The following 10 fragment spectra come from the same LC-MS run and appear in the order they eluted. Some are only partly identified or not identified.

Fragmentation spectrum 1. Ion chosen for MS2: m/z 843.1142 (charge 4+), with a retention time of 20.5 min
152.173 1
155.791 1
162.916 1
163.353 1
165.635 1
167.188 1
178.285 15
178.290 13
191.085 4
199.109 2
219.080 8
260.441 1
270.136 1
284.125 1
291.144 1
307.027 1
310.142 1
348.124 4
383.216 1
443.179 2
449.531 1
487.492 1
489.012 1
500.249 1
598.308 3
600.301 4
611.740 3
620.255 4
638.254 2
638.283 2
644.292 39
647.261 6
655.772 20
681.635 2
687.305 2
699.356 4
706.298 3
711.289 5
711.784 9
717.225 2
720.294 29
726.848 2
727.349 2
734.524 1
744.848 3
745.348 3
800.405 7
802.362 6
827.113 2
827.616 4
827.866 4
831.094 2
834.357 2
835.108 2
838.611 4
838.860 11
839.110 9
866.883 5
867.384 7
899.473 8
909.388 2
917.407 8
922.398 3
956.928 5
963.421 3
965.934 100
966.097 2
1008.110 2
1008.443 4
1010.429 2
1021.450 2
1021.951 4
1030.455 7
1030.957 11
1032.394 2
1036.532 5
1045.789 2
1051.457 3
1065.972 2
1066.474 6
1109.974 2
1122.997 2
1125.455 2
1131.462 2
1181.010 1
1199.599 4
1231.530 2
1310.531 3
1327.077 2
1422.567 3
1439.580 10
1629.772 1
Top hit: M(+15.99)AEENKW(+3.99)TDNAEPTEDSSDYHVTTSQHAR (prob. 85%)
Calculated monoisotopic mass: 3368.4124 Da; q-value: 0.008; Organism: Escherichia coli; Observed mass: 3368.428 Da
Peak labels: y3 = 383.22; y5 = 598.31; y6 = 699.36; y7 = 800.41; y8 = 899.47; y9 = 1036.53; y10 = 1199.60; y10 2+ = 600.30; y13 2+ = 744.85; y14 2+ = 802.36; y15 2+ = 866.88; y16 2+ = 917.41; y17 2+ = 965.93; y17 3+ = 644.29; y18 2+ = 1030.46; y18 3+ = 687.31; y19 2+ = 1065.97; y20 2+ = 1123.00; y26 3+ = 1008.11; b2 = 219.08; b3 = 348.12; b7 = 909.39; b8 = 1010.43; b9 = 1125.46; b10 2+ = 620.26; b11 = 1310.53; b11 2+ = 655.77; b12 = 1439.58; b12 2+ = 720.29; y5-NH3 2+ = 291.14; y17-H2O 2+ = 956.93; y18-H2O 2+ = 1021.45; y18-NH3 2+ = 1021.95; b3-CH4SO = 284.13; b10-NH3 2+ = 611.74; b11-NH3 2+ = 647.26; b12-H2O 2+ = 711.29; b12-NH3 2+ = 711.78; a2 = 191.09; p-CH4SO 4+ = 827.11; p-H2O 4+ = 838.61; p-NH3 4+ = 838.86; internal PT = 199.11; internal PTED = 443.18; y13 2+ iso1 = 745.35; p-NH3 4+ iso1 = 839.11; y15 2+ iso1 = 867.38; y26 3+ iso1 = 1008.44; y18 2+ iso1 = 1030.96

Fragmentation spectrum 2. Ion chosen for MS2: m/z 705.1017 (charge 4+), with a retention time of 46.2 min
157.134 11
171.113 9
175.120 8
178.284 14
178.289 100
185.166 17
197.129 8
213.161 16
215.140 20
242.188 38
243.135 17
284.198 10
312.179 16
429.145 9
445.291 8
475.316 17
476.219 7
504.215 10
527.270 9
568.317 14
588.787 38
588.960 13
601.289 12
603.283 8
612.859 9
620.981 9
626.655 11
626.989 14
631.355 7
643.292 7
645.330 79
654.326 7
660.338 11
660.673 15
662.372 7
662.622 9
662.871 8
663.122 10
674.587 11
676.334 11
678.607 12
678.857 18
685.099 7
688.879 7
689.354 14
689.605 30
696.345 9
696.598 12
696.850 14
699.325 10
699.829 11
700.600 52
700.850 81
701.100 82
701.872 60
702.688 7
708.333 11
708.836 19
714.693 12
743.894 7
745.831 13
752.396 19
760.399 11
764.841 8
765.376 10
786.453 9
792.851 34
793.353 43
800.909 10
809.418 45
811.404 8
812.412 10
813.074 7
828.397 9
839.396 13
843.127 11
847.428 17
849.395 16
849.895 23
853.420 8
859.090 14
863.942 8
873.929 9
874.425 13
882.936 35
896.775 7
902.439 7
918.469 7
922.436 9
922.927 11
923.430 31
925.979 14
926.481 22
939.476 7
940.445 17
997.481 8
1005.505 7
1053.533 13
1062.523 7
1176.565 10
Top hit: IEKDW(+3.99)YTLM(+15.99)NTIINGSASEADAARK (prob. 85%)
Calculated monoisotopic mass: 2816.3651 Da; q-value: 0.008; Organism: Escherichia coli; Observed mass: 2816.378 Da
Peak labels: y4 = 445.29; y6 = 631.36; y7 = 760.40; y8 = 847.43; y9 = 918.47; y10 = 1005.51; y11 = 1062.52; y12 = 1176.57; y12 2+ = 588.79; y13 2+ = 645.33; y14 2+ = 701.87; y15 2+ = 752.40; y16 2+ = 809.42; y17 2+ = 882.94; y17 3+ = 588.96; y18 2+ = 939.48; y18 3+ = 626.66; y19 3+ = 660.34; y20 3+ = 714.69; y23 3+ = 859.09; b2 = 243.14; b5 = 676.33; b6 = 839.40; b7 = 940.45; b8 = 1053.53; b8 2+ = 527.27; b11 2+ = 708.33; y16-NH3 2+ = 800.91; y17-H2O 2+ = 873.93; y17-NH3 2+ = 874.43; b7-H2O = 922.44; b11-H2O 2+ = 699.33; b13-H2O 2+ = 812.41; a2 = 215.14; a6 = 811.40; p-H2O 4+ = 700.60; p-NH3 4+ = 700.85; internal TLM(+15.99)N = 476.22; y18 3+ iso1 = 626.99; y19 3+ iso1 = 660.67; b11-H2O 2+ iso1 = 699.83; p-NH3 4+ iso1 = 701.10; b11 2+ iso1 = 708.84

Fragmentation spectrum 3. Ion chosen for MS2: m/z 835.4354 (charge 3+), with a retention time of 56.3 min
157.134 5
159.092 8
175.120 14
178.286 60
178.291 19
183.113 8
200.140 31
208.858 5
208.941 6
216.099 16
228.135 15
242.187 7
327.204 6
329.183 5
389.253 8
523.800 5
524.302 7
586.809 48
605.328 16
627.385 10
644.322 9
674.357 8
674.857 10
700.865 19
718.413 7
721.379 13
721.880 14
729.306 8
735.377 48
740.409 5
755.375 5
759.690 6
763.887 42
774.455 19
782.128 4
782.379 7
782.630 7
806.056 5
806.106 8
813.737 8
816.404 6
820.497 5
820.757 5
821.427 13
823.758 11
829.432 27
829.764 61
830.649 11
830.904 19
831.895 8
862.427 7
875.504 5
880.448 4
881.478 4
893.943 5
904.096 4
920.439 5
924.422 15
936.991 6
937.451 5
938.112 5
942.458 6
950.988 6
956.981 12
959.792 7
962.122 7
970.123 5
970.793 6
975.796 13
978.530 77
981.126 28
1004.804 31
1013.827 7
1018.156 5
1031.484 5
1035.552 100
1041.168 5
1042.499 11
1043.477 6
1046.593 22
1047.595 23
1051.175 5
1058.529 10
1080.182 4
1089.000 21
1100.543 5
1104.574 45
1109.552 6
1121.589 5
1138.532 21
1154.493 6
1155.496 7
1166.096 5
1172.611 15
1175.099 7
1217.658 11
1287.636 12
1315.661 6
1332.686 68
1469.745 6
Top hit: RIE(+14.02)TLFTNDLDHGPYISETLR (prob. 55%); else R(+14.02)IETLFTNDLDHGPYISETLR (prob. 30%)
Organism: Escherichia coli; Observed mass: 2503.284 Da
Peak labels under the best match: y1 = 175.12; y3 = 389.25; y5 = 605.33; y6 = 718.41; y7 = 881.48; y8 = 978.53; y9 = 1035.55; y10 = 1172.61; y10 2+ = 586.81; y11 = 1287.64; y11 2+ = 644.32; y12 2+ = 700.87; b5 = 627.39; b6 = 774.46; b7 = 875.50; b9 = 1104.57; b10 = 1217.66; b11 = 1332.69; b12 = 1469.75; b12 2+ = 735.38; b13 2+ = 763.89; b15 2+ = 893.94; b18 2+ = 1058.53; b11-NH3 = 1315.66; b13-NH3 2+ = 755.38; b19-NH3 2+ = 1100.54; p-H2O 3+ = 829.43; p-NH3 3+ = 829.76; internal TN = 216.10

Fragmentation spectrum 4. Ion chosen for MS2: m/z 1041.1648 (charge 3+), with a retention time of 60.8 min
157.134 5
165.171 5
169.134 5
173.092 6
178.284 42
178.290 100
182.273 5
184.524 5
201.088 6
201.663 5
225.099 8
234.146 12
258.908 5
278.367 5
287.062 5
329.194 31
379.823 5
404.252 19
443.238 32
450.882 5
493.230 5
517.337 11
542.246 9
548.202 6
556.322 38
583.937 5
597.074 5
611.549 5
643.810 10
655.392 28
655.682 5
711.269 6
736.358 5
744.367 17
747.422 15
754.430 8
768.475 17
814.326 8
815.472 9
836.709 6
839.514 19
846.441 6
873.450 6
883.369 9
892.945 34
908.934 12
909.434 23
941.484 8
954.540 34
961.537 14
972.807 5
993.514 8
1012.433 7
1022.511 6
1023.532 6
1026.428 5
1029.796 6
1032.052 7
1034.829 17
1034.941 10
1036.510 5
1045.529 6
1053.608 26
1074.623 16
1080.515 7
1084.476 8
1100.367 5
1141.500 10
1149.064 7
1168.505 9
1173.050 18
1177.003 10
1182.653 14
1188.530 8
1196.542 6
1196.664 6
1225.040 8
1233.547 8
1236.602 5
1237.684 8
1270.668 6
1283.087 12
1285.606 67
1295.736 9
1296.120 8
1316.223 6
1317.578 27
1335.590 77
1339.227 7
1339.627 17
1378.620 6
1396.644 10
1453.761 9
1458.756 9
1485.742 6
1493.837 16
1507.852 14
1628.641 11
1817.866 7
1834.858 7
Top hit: no reliable match
Observed mass: 3120.473 Da

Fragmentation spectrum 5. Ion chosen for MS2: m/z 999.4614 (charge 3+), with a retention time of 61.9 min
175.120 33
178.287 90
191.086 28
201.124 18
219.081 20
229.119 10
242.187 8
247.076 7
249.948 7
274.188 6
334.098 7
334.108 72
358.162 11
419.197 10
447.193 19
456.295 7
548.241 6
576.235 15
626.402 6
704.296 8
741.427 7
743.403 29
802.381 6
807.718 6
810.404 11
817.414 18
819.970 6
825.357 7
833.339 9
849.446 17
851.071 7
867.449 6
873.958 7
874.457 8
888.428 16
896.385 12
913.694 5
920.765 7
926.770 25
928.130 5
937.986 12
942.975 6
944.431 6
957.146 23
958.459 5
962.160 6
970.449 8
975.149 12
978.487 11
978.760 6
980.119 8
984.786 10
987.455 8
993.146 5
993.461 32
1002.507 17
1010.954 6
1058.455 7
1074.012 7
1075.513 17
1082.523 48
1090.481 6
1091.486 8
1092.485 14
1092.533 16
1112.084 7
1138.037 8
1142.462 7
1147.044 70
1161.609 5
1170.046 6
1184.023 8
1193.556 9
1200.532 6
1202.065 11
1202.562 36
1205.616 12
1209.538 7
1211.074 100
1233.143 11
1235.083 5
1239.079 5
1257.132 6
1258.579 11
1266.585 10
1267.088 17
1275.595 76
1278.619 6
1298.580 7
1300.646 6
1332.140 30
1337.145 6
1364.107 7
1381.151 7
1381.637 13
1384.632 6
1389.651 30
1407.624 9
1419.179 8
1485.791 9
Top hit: SMDLEQEC(+57.02)EQLRE(+14.02)ELNETNSE(+14.02)TKR (prob. 30%); else SMDLEQEC(+57.02)EQLREE(+14.02)LNETNSE(+14.02)TKR (prob. 30%); else SMDLEQEC(+57.02)EQLR(+14.02)EELNETNSE(+14.02)TKR (prob. 15%)
Observed mass: 2995.362 Da
Peak labels under the best match: y1 = 175.12; y7 = 849.45; y8 = 978.49; y9 = 1092.53; y10 = 1205.62; y13 2+ = 817.41; y14 2+ = 873.96; y15 2+ = 937.99; y16 2+ = 1002.51; y17 2+ = 1082.52; y18 2+ = 1147.04; y19 2+ = 1211.07; y20 2+ = 1275.60; y21 2+ = 1332.14; y21 3+ = 888.43; y22 2+ = 1389.65; y22 3+ = 926.77; y23 3+ = 970.45; b2 = 219.08; b3 = 334.11; b4 = 447.19; b5 = 576.24; b6 = 704.30; b7 = 833.34; b14 2+ = 896.39; y9-NH3 = 1075.51; y17-NH3 2+ = 1074.01; y18-H2O 2+ = 1138.04; y19-H2O 2+ = 1202.07; y19-NH3 2+ = 1202.56; y20-H2O 2+ = 1266.59; y20-NH3 2+ = 1267.09; a2 = 191.09; a4 = 419.20; a5 = 548.24; p-H2O 3+ = 993.46; internal DL-CO = 201.12; internal DL = 229.12; internal MD = 247.08; internal DLE = 358.16; y14 2+ iso1 = 874.46

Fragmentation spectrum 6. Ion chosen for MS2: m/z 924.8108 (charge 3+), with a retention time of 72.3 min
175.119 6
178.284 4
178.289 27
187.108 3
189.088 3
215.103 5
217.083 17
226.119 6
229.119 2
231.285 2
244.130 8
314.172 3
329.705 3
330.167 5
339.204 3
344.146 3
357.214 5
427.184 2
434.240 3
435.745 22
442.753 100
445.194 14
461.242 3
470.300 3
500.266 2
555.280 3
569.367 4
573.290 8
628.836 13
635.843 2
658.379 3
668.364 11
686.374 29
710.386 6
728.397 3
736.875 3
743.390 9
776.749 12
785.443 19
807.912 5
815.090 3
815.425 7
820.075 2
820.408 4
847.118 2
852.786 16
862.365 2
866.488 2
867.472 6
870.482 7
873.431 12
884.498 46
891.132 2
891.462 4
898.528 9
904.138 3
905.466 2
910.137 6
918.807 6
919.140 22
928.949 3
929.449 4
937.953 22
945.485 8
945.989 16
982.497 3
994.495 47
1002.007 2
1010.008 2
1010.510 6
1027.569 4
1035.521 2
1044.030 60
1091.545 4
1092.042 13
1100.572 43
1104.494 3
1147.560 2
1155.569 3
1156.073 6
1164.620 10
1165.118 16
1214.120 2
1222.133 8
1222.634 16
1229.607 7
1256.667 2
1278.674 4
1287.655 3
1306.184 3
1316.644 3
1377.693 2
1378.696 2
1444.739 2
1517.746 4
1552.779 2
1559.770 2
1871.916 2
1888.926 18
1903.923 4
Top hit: TDLDKLVIEMETNGTIDPEE(+14.02)AIRR (prob. 45%); else TDLDKLVIEMETNGTIDPEEAIR(+14.02)R (prob. 25%); else TDLDKLVIEMETNGTIDPE(+14.02)EAIRR (prob. 15%)
Organism: Escherichia coli; Observed mass: 2771.411 Da
Peak labels under the best match: y1 = 175.12; y5 2+ = 329.71; y7 = 884.50; y7 2+ = 442.75; y8 2+ = 500.27; y11 2+ = 635.84; y13 2+ = 743.39; y14 2+ = 807.91; y15 2+ = 873.43; y16 2+ = 937.95; y17 2+ = 994.50; y18 2+ = 1044.03; y19 2+ = 1100.57; y20 2+ = 1164.62; y21 2+ = 1222.13; y21 3+ = 815.09; y22 2+ = 1278.67; y22 3+ = 852.79; y23 3+ = 891.13; b2 = 217.08; b3 = 330.17; b4 = 445.19; b5 = 573.29; b6 = 686.37; b7 = 785.44; b8 = 898.53; b9 = 1027.57; b11 = 1287.66; b14 = 1559.77; b17 = 1888.93; y7-H2O = 866.49; y7-NH3 = 867.47; y7-NH3 2+ = 434.24; y8-NH3 = 982.50; y16-H2O 2+ = 928.95; y18-NH3 2+ = 1035.52; b4-H2O = 427.18; b5-H2O = 555.28; b6-H2O = 668.36; b17-NH3 = 1871.92; a2 = 189.09; a6 = 658.38; p-H2O 3+ = 918.81; p-NH3 3+ = 919.14; internal E(+14.02)A-CO = 187.11; internal E(+14.02)A = 215.10; internal DL = 229.12; internal DK = 244.13; internal DLD = 344.15; internal LDK = 357.21; internal LDKL = 470.30; internal PEE(+14.02)AIR = 710.39; y21 3+ iso1 = 815.43; y23 3+ iso1 = 891.46; y16-H2O 2+ iso1 = 929.45; y20 2+ iso1 = 1165.12; y21 2+ iso1 = 1222.63

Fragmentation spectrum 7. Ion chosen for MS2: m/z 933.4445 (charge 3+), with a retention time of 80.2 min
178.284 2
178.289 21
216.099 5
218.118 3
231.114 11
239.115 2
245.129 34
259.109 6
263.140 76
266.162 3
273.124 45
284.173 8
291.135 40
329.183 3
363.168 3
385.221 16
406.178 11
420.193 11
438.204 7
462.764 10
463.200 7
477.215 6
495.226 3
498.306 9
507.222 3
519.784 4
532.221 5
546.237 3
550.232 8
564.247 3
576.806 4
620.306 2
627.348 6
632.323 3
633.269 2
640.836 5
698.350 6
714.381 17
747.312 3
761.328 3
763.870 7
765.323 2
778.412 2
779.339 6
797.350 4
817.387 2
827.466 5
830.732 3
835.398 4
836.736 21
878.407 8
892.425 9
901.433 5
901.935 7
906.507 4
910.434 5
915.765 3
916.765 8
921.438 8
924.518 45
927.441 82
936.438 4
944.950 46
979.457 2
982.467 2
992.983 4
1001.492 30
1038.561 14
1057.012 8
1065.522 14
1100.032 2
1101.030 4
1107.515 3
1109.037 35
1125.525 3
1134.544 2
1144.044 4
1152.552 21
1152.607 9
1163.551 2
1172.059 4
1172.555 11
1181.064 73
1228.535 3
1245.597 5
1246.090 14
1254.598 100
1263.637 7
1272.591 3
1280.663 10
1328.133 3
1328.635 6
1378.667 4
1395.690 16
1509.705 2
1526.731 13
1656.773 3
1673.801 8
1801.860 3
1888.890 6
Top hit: E(+14.02)FFGSSQLSQFMDQNNPLSEITHK (prob. 90%)
Calculated monoisotopic mass: 2797.3017 Da; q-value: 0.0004; Organism: Escherichia coli; Observed mass: 2797.312 Da
Peak labels: y2 = 284.17; y3 = 385.22; y4 = 498.31; y5 = 627.35; y6 = 714.38; y7 = 827.47; y8 = 924.52; y8 2+ = 462.76; y9 = 1038.56; y9 2+ = 519.78; y10 = 1152.61; y10 2+ = 576.81; y11 = 1280.66; y11 2+ = 640.84; y12 = 1395.69; y12 2+ = 698.35; y13 = 1526.73; y13 2+ = 763.87; y14 = 1673.80; y15 = 1801.86; y15 2+ = 901.43; y16 = 1888.89; y16 2+ = 944.95; y17 2+ = 1001.49; y18 2+ = 1065.52; y19 2+ = 1109.04; y20 2+ = 1152.55; y21 2+ = 1181.06; y22 2+ = 1254.60; y22 3+ = 836.74; y23 2+ = 1328.13; b2 = 291.14; b3 = 438.20; b4 = 495.23; b7 = 797.35; b8 = 910.43; b10 = 1125.53; b11 = 1272.59; y2-H2O = 266.16; y8-H2O = 906.51; y11-NH3 = 1263.64; y11-NH3 2+ = 632.32; y12-NH3 = 1378.67; y13-NH3 = 1509.71; y14-NH3 = 1656.77; y16-NH3 2+ = 936.44; y17-NH3 2+ = 992.98; y18-NH3 2+ = 1057.01; y19-H2O 2+ = 1100.03; y20-NH3 2+ = 1144.04; y21-H2O 2+ = 1172.06; y21-NH3 2+ = 1172.56; y22-H2O 2+ = 1245.60; y22-NH3 2+ = 1246.09; b2-H2O = 273.12; b3-H2O = 420.19; b4-H2O = 477.22; b5-H2O = 564.25; b7-H2O = 779.34; b8-H2O = 892.43; b9-H2O = 979.46; b10-H2O = 1107.52; a2 = 263.14; p-H2O 3+ = 927.44; internal SQ = 216.10; internal TH = 239.12; internal SQL = 329.18; internal SQF = 363.17; y15 2+ iso1 = 901.94; y23 2+ iso1 = 1328.64

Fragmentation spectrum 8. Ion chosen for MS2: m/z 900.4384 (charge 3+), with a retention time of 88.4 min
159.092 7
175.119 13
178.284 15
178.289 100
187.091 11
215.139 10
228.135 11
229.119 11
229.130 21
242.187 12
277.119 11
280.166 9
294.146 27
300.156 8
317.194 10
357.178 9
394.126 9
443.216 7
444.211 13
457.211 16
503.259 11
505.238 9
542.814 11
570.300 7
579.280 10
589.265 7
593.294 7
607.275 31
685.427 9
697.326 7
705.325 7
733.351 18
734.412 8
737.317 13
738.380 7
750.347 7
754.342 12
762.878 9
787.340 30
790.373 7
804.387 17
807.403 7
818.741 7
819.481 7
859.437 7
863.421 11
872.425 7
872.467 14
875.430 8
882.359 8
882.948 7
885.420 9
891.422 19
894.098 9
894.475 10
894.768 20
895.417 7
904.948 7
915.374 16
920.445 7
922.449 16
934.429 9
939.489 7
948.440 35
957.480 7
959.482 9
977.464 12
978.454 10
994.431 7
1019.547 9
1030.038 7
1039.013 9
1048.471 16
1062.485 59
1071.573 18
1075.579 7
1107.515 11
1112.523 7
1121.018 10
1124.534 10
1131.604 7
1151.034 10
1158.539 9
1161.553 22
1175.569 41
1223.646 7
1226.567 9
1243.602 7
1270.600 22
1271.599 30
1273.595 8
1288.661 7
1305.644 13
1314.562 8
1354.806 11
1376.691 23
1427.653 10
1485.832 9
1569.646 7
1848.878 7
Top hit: IEKDWYTLM(+15.99)NTIINGSASE(+14.02)ADAAR (prob. 25%); else IEKDW(+15.99)YTLMNTIINGSASE(+14.02)ADAAR (prob. 15%)
Observed mass: 2698.293 Da
Peak labels under the best match: y1 = 175.12; y3 = 317.19; y5 = 503.26; y7 = 733.35; y8 = 804.39; y9 = 891.42; y10 = 948.44; y11 = 1062.49; y12 = 1175.57; y13 = 1288.66; b12 2+ = 762.88; b15 2+ = 904.95; y2-NH3 = 229.13; y12-NH3 = 1158.54; y12-H2O 2+ = 579.28; b11-H2O 2+ = 697.33; a2 = 215.14; p-NH3 3+ = 894.77; immonium W = 159.09

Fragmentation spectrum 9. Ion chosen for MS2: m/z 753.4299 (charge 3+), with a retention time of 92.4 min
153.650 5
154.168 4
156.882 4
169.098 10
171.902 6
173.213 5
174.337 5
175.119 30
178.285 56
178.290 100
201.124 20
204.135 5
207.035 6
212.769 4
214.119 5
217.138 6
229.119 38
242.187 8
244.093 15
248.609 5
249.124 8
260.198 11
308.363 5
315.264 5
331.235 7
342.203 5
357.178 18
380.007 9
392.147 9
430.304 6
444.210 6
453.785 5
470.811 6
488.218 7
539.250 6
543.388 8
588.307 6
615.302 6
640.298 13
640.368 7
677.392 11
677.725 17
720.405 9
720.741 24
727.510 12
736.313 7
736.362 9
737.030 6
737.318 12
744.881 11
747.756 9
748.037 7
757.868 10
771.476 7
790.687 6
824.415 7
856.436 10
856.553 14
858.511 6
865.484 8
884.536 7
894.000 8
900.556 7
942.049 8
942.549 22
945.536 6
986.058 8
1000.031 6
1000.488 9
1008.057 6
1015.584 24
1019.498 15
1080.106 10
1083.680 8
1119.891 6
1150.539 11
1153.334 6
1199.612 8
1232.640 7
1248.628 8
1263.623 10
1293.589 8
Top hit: not identified
Observed mass: 2257.268 Da

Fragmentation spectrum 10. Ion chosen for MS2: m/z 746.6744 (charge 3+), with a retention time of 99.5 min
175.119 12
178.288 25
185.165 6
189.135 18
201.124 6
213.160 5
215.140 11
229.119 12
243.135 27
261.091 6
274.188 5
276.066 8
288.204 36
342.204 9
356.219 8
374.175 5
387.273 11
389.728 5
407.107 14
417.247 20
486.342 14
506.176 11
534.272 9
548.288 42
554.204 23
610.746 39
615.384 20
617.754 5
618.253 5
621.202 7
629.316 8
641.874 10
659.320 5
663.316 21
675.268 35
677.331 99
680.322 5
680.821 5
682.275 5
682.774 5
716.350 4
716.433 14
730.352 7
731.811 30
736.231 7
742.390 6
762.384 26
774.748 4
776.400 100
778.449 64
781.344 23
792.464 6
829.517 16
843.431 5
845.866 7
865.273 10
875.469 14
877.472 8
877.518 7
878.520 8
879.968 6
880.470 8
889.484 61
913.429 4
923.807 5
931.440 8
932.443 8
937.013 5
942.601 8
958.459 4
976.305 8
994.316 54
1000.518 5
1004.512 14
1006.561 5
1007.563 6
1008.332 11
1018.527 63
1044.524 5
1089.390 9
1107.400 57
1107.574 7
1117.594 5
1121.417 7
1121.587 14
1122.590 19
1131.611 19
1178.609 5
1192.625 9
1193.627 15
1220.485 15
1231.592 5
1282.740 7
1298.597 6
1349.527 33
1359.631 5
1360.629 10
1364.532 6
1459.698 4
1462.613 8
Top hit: C(+57.02)DMVDDEELLELVEME(+14.02)VR (prob. 60%); else C(+57.02)DMVDDEELLELVEMEVR(+14.02) (prob. 30%)
Organism: Escherichia coli; Observed mass: 2237.001 Da
Peak labels under the best match: y1 = 175.12; y2 = 274.19; y3 = 417.25; y4 = 548.29; y5 = 677.33; y6 = 776.40; y7 = 889.48; y8 = 1018.53; y9 = 1131.61; b2 = 276.07; b3 = 407.11; b4 = 506.18; b5 = 621.20; b6 = 736.23; b7 = 865.27; b8 = 994.32; b9 = 1107.40; b10 = 1220.49; b11 = 1349.53; b12 = 1462.61; y5-H2O = 659.32; y8-H2O = 1000.52; b8-H2O = 976.31; b9-H2O = 1089.39; internal LV-CO = 185.17; internal VE-CO = 201.12; internal LV = 213.16; internal EL-CO = 215.14; internal VE = 229.12; internal EL = 243.14; internal EM = 261.09; internal ELV = 342.20; internal ELL = 356.22; internal ME(+14.02)V = 374.18

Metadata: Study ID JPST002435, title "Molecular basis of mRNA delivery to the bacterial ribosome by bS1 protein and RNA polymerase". The material is from Escherichia coli. Experimental condition: fraction: peptide SEC fraction 7. The protein sample was treated with trypsin for digestion. For these measurements the instrument was Orbitrap Fusion Lumos and fragmentation was done by HCD.